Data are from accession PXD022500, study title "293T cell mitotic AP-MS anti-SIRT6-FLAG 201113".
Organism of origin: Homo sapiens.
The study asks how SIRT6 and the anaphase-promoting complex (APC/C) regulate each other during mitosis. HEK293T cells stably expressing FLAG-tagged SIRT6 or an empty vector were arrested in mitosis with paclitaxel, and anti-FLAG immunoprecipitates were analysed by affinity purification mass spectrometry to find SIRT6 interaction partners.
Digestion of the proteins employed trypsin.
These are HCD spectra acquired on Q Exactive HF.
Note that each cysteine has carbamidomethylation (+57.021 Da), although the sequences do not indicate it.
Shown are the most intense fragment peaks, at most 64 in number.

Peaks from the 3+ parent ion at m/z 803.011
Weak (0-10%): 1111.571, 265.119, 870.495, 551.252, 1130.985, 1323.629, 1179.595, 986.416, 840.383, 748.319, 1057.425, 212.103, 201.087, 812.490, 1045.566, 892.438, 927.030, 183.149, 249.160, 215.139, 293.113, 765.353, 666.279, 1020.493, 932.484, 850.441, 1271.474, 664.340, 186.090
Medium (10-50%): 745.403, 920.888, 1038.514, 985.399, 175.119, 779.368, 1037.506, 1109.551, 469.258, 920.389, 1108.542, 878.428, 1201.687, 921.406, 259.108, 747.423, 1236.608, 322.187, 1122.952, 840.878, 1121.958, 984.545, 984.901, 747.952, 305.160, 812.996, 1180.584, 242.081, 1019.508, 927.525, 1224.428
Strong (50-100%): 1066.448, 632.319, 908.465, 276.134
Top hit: no confident match
Neutral mass: 2406.011 Da